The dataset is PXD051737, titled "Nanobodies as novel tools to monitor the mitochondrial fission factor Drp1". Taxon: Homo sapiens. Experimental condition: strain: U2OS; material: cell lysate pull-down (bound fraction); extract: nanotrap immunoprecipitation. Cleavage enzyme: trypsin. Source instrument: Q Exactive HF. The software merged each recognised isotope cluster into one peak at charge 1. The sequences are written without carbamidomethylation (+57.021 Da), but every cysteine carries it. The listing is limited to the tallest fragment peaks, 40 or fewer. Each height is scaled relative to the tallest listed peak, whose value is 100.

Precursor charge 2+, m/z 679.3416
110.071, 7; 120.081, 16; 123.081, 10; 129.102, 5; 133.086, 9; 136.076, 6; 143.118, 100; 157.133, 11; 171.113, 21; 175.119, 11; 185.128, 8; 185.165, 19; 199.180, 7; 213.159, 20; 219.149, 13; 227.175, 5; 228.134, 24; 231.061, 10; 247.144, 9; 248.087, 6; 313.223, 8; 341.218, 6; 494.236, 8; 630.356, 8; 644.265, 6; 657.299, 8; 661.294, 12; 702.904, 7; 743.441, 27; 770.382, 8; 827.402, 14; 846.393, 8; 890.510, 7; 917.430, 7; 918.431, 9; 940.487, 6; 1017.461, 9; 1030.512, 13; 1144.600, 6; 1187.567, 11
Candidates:
1) GIGIENIHYLND, 0.75
Precursor neutral mass: 1356.669 Da
Assigned peaks: 110.07 -> imm H, 136.08 -> imm Y, 143.12 -> a2+, 171.11 -> b2+, 228.13 -> b3+, 231.06 -> y2-NH3+, 248.09 -> y2+, 313.22 -> a4+, 341.22 -> b4+, 494.24 -> internal ENIH, 644.27 -> y5-NH3+, 661.29 -> y5+, 1017.46 -> y8+, 1187.57 -> y10+